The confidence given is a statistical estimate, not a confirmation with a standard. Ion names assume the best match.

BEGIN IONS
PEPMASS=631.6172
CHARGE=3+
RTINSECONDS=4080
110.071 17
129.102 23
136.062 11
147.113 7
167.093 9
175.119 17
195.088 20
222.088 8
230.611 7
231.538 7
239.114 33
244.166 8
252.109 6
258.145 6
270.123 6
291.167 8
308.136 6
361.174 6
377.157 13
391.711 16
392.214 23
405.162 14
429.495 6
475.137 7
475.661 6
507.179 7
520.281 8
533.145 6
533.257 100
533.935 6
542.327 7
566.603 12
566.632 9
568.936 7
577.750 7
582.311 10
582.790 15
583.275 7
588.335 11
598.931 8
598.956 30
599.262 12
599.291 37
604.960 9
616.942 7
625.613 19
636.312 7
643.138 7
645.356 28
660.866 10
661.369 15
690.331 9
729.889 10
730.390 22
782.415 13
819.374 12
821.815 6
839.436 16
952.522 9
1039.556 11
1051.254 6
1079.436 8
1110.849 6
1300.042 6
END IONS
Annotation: 599.29 = precursor-H3PO4(3+) isotope, 239.11 = b2, 598.96 = precursor-H3PO4(3+), 645.36 = y7, 392.21 = y4, 129.10 = y1-H2O, 625.61 = precursor-H2O(3+), 110.07 = H immonium, 391.71 = y8(2+), 839.44 = y9, 661.37 = y14(2+) isotope, 782.42 = y8, 1039.56 = y11, 588.34 = y6, 660.87 = y14(2+), 952.52 = y10, 291.17 = y3, 520.28 = y11(2+), 475.14 = b4-H3PO4, 147.11 = y1, 308.14 = b3-H3PO4, 252.11 = int GHG, 258.15 = int SLG
Top hit: THS(ph)S(ph)PALSLGHGPVTGSK 0.98
Modified residues: phosphorylation on S3 and phosphorylation on S4
Formula: C74H123N23O31P2
Theoretical neutral mass: 1891.8231 Da
Intensity explained: 44%
Bond coverage: 11 of 17
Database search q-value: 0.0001
Organism: Mus musculus

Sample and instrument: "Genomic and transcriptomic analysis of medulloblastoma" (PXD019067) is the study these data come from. Sample source (organism): Mus musculus. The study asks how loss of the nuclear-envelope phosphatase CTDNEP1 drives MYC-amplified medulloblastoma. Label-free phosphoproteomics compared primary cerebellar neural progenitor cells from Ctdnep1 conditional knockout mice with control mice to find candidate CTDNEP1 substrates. Conditions of this sample: material: cerebellar neural progenitor cells (primary culture); extract: phosphopeptides. The peptides result from digestion with trypsin. Note that the instrument was LTQ Orbitrap Elite.